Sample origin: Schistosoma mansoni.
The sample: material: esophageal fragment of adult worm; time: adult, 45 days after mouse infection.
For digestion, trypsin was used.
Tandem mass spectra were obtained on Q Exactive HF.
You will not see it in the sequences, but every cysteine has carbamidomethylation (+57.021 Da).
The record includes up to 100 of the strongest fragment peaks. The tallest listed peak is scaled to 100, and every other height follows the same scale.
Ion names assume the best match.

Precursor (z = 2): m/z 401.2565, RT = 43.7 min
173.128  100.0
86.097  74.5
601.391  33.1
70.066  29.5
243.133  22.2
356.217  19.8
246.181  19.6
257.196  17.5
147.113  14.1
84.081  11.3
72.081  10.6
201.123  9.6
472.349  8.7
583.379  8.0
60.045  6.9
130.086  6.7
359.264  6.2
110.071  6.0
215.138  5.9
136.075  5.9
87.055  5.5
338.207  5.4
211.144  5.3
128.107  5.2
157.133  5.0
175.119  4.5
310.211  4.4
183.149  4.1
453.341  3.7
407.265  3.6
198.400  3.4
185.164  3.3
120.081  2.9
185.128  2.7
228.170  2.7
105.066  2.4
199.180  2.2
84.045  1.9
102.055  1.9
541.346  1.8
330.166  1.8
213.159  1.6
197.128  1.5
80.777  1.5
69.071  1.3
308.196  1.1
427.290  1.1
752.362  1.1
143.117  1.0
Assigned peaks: 147.113 is y1, 246.181 is y2, 359.264 is y3, 472.349 is y4, 601.391 is y5, 201.123 is b2, 330.166 is b3, 130.086 is y1-NH3, 228.170 is y2-H2O, 583.379 is y5-H2O, 60.045 is a1, 173.128 is a2, 185.164 is int IV-CO, 213.159 is int IV, 215.138 is int IE-CO, 243.133 is int IE, 338.207 is int IEL-H2O, 356.217 is int IEL, 72.081 is imm V, 84.045 is imm E-H2O, 84.081 is imm K-NH3, 86.097 is imm L/I, 102.055 is imm E
Sequences that fit:
* SIELIVK | 99%
Mods: none | Chemical formula: C37H68N8O11 | Mass error: -2.9 ppm | Bond coverage: 5 of 6 | Precursor neutral mass: 800.498 Da | Order not shown by the fragments: S1-I2